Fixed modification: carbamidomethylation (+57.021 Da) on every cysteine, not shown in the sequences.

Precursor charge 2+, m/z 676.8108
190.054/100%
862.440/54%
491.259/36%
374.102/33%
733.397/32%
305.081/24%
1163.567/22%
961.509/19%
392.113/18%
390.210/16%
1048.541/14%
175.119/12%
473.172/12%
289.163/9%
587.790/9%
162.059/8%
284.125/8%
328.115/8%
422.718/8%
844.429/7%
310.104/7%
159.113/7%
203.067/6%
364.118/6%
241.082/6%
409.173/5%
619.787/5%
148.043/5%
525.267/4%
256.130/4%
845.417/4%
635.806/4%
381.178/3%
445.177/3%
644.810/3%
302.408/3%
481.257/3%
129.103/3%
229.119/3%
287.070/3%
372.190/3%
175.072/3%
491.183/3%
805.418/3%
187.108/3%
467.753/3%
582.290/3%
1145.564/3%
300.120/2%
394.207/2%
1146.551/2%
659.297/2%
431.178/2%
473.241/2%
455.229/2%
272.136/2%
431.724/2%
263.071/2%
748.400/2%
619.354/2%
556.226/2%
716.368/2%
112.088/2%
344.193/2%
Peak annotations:
ion	m/z
y1	175.119
y2	289.163
y3	390.210
y4	491.259
y5	733.397
y6	862.440
y6++	431.724
y7	961.509
y7++	481.257
y8	1048.541
y9	1163.567
y9++	582.290
b1	190.054
b2	305.081
b3	392.113
b4	491.183
y2-NH3	272.136
y5-NH3	716.368
y6-H2O	844.429
y6-NH3	845.417
y6-H2O++	422.718
y9-H2O	1145.564
y9-NH3	1146.551
b2-CH4SO	241.082
b2-H2O	287.070
b3-CH4SO	328.115
b3-H2O	374.102
b4-H2O	473.172
b5-CH4SO	556.226
a1	162.059
a3	364.118
parent-CH4SO++	644.810
internal-SV-CO	159.113
internal-DS-CO	175.072
internal-SV	187.108
internal-DS	203.067
internal-VE	229.119
internal-K(+114.04)T	344.193
internal-EK(+114.04)	372.190
internal-DSVE	431.178
Imm-R-NH3	112.088
Proposed sequence: (+42.01)-M(+15.99)DSVEK(+114.04)TTNR (99%)
Chemical formula: C52H89N17O23S | Mass error: +2.4 ppm | Bond coverage: 9 of 9 | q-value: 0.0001 | From protein: Protein FAM118A (FAM118A, Q9NWS6) | Location: 1-10

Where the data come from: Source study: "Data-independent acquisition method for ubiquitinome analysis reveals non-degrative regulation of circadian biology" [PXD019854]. The sample is from Homo sapiens. Recorded for this sample: strain: U2OS; material: cells; treatment: MG132 (proteasome inhibitor); dose: 10 µM; time: 4 h; medium: DMEM with 10% fetal bovine serum; extract: diGly (K-ε-GG) antibody enrichment; fraction: pool P2. The digesting enzyme was trypsin. The instrument was Q Exactive, and the fragmentation method was HCD.